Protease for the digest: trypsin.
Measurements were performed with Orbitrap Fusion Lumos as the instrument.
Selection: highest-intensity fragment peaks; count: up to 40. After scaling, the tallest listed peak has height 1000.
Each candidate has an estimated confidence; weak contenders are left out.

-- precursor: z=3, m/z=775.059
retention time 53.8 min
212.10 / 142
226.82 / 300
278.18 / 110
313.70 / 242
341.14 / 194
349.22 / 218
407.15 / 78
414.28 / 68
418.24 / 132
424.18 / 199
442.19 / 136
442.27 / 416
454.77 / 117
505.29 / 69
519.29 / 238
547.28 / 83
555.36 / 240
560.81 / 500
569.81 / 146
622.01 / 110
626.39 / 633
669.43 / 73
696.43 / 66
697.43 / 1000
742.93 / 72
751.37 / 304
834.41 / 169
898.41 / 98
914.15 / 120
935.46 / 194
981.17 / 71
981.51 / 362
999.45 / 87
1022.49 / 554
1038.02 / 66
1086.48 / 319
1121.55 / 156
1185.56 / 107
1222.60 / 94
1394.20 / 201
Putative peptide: (tmtpro)-HIAAPNETVSTM(ox)GFEAATR
Reliability: 0.99
Other candidates: -
Modifications: a TMTpro tag on the N-terminus and oxidation on M12 | Elemental formula: C93[13C]7H160N26[15N]2O33S | Calculated mass: 2322.1599 Da | Measured neutral mass: 2322.155 Da
Matched peaks: 418.24 (y4), 547.28 (y5), 751.37 (y7), 898.41 (y8), 999.45 (y9), 1086.48 (y10), 1185.56 (y11), 442.27 (b1), 555.36 (b2), 278.18 (b2^2), 626.39 (b3), 313.70 (b3^2), 697.43 (b4), 349.22 (b4^2), 454.77 (b6^2), 519.29 (b7^2), 569.81 (b8^2), 834.41 (y8-CH4SO), 935.46 (y9-CH4SO), 1022.49 (y10-CH4SO), 1121.55 (y11-CH4SO), 1222.60 (y12-CH4SO), 560.81 (b8-H2O^2), 414.28 (a1), 669.43 (a4), 212.10 (int. PN), 341.14 (int. PNE), 442.19 (int. PNET)